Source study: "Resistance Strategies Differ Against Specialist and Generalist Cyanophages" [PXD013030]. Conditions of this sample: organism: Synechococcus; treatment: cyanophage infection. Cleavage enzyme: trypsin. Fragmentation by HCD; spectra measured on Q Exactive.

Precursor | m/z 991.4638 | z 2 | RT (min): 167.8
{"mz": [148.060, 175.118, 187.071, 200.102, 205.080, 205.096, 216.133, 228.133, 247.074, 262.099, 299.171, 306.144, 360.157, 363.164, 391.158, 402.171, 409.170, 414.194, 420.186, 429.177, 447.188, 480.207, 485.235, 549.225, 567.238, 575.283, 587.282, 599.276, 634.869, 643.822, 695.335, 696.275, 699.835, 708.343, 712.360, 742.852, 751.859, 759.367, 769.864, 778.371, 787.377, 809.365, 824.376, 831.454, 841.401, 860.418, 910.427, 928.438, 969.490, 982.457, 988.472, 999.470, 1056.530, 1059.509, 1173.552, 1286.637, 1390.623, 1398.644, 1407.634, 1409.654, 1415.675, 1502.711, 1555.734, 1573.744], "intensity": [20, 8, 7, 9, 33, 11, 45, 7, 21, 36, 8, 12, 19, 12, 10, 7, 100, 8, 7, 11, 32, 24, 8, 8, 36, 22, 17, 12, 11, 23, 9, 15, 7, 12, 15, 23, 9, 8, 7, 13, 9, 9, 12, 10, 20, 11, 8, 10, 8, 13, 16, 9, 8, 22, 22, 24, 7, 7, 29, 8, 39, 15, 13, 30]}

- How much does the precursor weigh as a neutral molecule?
  From (m/z − 1.00728) × 2 we get 1980.913 Da.

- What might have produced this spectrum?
    MDLSKPSTQANLESAFGGE, 99%

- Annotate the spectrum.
  m/z 148.060: y1
m/z 187.071: y2-H2O
m/z 200.102: internal QA
m/z 205.080: y2
m/z 205.096: internal FG
m/z 216.133: internal SK
m/z 228.133: internal NL
m/z 247.074: b2
m/z 262.099: y3
m/z 299.171: internal ANL
m/z 306.144: internal SAF
m/z 360.157: b3
m/z 363.164: internal SAFG
m/z 391.158: y4-H2O
m/z 409.170: y4
m/z 414.194: internal PSTQ
m/z 429.177: b4-H2O
m/z 447.188: b4
m/z 480.207: y5
m/z 485.235: internal PSTQA
m/z 549.225: y6-H2O
m/z 567.238: y6
m/z 575.283: b5
m/z 587.282: b11++
m/z 599.276: internal PSTQAN
m/z 643.822: b12++
m/z 696.275: y7
m/z 699.835: b13-NH3++
m/z 708.343: b13++
m/z 742.852: b14-H2O++
m/z 751.859: b14++
m/z 759.367: b7
m/z 778.371: b15-H2O++
m/z 787.377: b15++
m/z 809.365: y8
m/z 860.418: b8
m/z 982.457: prec-H2O++
m/z 988.472: b9
m/z 1059.509: b10
m/z 1173.552: b11
m/z 1286.637: b12
m/z 1398.644: b13-NH3
m/z 1407.634: y14
m/z 1415.675: b13
m/z 1502.711: b14
m/z 1555.734: b15-H2O
m/z 1573.744: b15

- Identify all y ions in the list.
  y1, y2, y3, y4, y5, y6, y7, y8 and y14.

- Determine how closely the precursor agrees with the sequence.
  m/z (calc) = 991.4622; error = +1.6 ppm.

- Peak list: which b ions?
  b2, b3, b4, b5, b7, b8, b9, b10, b11, b12, b13, b14 and b15.